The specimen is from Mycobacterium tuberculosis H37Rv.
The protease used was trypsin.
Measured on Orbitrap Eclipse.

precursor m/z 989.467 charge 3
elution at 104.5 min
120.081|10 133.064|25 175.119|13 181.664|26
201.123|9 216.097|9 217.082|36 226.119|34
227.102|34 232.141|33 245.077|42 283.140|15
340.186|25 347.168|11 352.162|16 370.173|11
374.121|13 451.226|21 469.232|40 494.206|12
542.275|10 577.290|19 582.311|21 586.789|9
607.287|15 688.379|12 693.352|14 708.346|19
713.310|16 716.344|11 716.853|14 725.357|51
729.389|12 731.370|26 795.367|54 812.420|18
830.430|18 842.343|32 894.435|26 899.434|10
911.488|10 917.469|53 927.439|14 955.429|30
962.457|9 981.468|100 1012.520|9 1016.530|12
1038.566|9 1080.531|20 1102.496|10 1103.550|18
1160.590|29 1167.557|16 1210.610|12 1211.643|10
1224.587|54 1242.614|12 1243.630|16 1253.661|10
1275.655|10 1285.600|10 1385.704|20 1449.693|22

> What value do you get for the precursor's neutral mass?
2965.379 Da, obtained as 3 × (m/z − 1.00728).

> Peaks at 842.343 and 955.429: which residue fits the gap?
The gap amounts to 113.086; the matching residue is leucine or isoleucine (L/I) at residue mass 113.084.

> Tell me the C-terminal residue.
That is arginine (R).

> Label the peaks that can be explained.
| m/z | ion |
|---|---|
| 175.119 | y1 +R |
| 232.141 | y2 +G |
| 347.168 | y3 +D |
| 494.206 | y4 +M(ox) |
| 607.287 | y5 +L |
| 708.346 | y6 +T |
| 795.367 | y7 +S |
| 894.435 | y8 +V |
| 981.468 | y9 +S |
| 1080.531 | y10 +V |
| 1167.557 | y11 +S |
| 1224.587 | y12 +G |
| 1449.693 | y14 +PQ |
| 725.357 | y14^2+ |
| 245.077 | b2 +DE |
| 374.121 | b3 +E |
| 713.310 | b6 +PEL |
| 842.343 | b7 +E |
| 955.429 | b8 +L |
| 1102.496 | b9 +F |
| 731.370 | y7-64 |
| 917.469 | y9-64 |
| 1160.590 | y12-64 |
| 1385.704 | y14-64 |
| 693.352 | y14-64^2+ |
| 716.344 | y14-18^2+ |
| 716.853 | y14-17^2+ |
| 217.082 | a2 |
| 201.123 | int(TV) |
| 216.097 | int(TN) |
| 226.119 | int(PQ) |
| 227.102 | int(EP) |
| 283.140 | int(PQG) |
| 340.186 | int(PEL) |
| 370.173 | int(PQGS) |
| 469.232 | int(EPEL) |
| 582.311 | int(PELEL) |
| 120.081 | imm F |

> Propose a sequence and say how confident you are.
DEEPELELFTVTNPQGSVSVSTLM(ox)DGR
Confidence: 0.99

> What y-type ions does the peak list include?
y1, y2, y3, y4, y5, y6, y7, y8, y9, y10, y11, y12 and y14.

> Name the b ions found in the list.
b2, b3, b6, b7, b8 and b9.